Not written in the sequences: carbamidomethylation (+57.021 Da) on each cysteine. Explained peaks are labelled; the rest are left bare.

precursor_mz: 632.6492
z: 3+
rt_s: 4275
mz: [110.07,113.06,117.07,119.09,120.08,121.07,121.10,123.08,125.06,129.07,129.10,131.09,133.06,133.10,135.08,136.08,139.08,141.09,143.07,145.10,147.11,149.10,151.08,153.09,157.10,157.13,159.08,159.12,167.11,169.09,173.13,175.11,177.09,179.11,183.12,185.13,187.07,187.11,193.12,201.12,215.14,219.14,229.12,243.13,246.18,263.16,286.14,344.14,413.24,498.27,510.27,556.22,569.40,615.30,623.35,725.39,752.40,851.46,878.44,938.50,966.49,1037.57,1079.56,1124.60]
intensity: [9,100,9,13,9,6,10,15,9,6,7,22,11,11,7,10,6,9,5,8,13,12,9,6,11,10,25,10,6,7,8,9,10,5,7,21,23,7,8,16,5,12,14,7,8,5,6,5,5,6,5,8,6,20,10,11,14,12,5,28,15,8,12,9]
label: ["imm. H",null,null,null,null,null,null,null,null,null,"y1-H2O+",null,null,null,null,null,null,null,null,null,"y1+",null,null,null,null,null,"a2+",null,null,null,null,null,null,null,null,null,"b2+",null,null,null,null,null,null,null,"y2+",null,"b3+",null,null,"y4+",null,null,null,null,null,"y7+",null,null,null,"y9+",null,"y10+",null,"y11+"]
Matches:
* DAVEDLESVGK(+27.99)GAVHDVK	90%
Mods: formylation on K11
Formula: C80H130N22O31
Calculated mass: 1894.9272 Da
Precursor error: -0.8 ppm
Bond coverage: 9 of 17
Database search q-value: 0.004
Neutral mass: 1894.926 Da
Residues the ladder does not order: D1-A2, E4-E7, G10-K11, G12-V14, H15-D16

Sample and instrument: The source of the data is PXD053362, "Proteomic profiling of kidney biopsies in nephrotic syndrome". organism=Homo sapiens. Kidney biopsies from children and adults with idiopathic nephrotic syndrome, classified as minimal change disease or focal segmental glomerulosclerosis across three age groups, were laser-microdissected into glomeruli and tubulointerstitium and analysed by label-free proteomics. The aim was to find proteomic patterns related to histological pattern and age. Sample details: material: laser-microdissected kidney biopsy tissue (FFPE); clinical group: idiopathic nephrotic syndrome. Peptides were produced with trypsin as the protease. Instrument used: Orbitrap Exploris 480. Fragmentation used: HCD.